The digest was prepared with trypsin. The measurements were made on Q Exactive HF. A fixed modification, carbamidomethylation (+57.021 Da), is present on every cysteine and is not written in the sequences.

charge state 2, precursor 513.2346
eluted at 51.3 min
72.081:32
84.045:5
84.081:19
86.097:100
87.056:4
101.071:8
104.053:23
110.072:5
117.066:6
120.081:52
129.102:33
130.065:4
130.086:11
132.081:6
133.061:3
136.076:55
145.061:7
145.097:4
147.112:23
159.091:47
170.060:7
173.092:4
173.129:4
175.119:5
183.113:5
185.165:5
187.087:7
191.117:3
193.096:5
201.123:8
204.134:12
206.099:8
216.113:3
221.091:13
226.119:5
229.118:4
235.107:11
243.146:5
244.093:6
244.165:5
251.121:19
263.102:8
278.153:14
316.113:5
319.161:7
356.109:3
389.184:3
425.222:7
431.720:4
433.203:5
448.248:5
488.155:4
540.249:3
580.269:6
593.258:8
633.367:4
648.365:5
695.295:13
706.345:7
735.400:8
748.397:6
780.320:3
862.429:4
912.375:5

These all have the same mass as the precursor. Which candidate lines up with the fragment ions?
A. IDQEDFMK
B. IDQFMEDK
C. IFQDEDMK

IDQEDFMK, choice A.

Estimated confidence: firm
Fragment ions:
- 84.045: imm. E-H2O
- 84.081: imm. K-NH3
- 86.097: imm. L/I
- 101.071: imm. Q
- 104.053: imm. M
- 120.081: imm. F
- 129.102: y1-H2O
- 130.086: y1-NH3
- 147.112: y1
- 201.123: a2
- 229.118: b2
- 278.153: y2
- 425.222: y3
- 540.249: y4
- 780.320: y6-NH3
- 912.375: y7